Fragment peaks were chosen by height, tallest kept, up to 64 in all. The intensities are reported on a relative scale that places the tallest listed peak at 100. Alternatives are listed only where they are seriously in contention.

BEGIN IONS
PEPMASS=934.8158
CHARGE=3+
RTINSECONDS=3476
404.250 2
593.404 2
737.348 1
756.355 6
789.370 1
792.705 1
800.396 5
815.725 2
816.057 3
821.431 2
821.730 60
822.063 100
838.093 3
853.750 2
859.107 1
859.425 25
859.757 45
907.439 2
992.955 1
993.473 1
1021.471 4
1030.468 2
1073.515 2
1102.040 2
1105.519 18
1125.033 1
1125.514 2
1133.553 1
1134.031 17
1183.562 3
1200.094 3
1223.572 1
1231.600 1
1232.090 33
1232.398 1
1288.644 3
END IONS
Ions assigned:
y4 404.25
y15 2+ 907.44
y17 2+ 992.96
y18 2+ 1021.47
y20 2+ 1105.52
y21 2+ 1134.03
y22 2+ 1183.56
y23 2+ 1232.09
y23 3+ 821.73
y24 2+ 1288.64
y24 3+ 859.43
b6 593.40
b22 2+ 1200.09
y20-CH4SO 2+ 1073.52
y21-H2O 2+ 1125.03
y21-NH3 2+ 1125.51
y23-NH3 2+ 1223.57
y23 3+ 13C 822.06
y24 3+ 13C 859.76
ID: LILPVGPAGGNQ[Deamidated]M[Oxidation]LEQ[Deamidated]YDKLQDGSIK, probability 0.20; else LILPVGPAGGNQ[Deamidated]M[Oxidation]LEQYDKLQ[Deamidated]DGSIK, probability 0.20; else LILPVGPAGGNQM[Oxidation]LEQ[Deamidated]YDKLQ[Deamidated]DGSIK, probability 0.15; else LILPVGPAGGN[Deamidated]Q[Deamidated]M[Oxidation]LEQYDKLQDGSIK, probability 0.10
The site of the modification is ambiguous.
Measured neutral mass: 2801.426 Da

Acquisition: The specimen is from Homo sapiens. Sample details: material: cerebral cortex; time: adult. Proteolysis was carried out with trypsin. The instrument in this experiment was LTQ Orbitrap Velos; ions were fragmented by CID.